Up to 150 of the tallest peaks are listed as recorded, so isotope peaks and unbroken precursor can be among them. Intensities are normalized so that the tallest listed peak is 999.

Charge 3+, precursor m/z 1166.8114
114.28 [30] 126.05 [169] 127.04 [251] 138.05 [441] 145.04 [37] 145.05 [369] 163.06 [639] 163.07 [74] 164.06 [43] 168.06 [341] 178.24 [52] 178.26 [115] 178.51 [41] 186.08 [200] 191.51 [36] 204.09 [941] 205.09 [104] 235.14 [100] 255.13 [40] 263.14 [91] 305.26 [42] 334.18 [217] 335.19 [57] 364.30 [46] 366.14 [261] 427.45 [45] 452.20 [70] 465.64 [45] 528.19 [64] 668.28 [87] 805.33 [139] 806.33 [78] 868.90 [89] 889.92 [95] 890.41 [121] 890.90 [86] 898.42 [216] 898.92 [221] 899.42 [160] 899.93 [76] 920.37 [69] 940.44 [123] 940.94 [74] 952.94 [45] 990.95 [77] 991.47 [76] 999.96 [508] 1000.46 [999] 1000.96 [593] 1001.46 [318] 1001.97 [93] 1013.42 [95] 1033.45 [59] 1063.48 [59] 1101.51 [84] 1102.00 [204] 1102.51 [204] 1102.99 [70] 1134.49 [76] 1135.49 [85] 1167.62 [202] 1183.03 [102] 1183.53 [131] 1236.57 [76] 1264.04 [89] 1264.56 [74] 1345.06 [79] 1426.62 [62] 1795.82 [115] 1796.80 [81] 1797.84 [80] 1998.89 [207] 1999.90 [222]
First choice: VYAIN[+1702.5813]TTLDHSEC[+71.0371]MK
How sure: 90%
Neutral mass: 3497.412 Da
Assignments:
138.05 → ox HexNAc fragment
168.06 → ox HexNAc-2H2O
186.08 → ox HexNAc-H2O
204.09 → ox HexNAc
205.09 → ox HexNAc 13C
235.14 → a2
263.14 → b2
334.18 → b3
366.14 → ox HexHexNAc
452.20 → y3
528.19 → ox Hex2HexNAc
668.28 → y5
805.33 → y6
806.33 → y6 13C
898.42 → Y0^2+
898.92 → Y0^2+ 13C
899.42 → Y0^2+ 13C2
920.37 → y7
999.96 → Y1^2+
1000.46 → Y1^2+ 13C
1000.96 → Y1^2+ 13C2
1001.46 → Y1^2+ 13C3
1033.45 → y8
1101.51 → Y2^2+
1134.49 → y9
1135.49 → y9 13C
1795.82 → Y0
1998.89 → Y1
1999.90 → Y1 13C

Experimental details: The sample was digested using trypsin. Fragmented by HCD.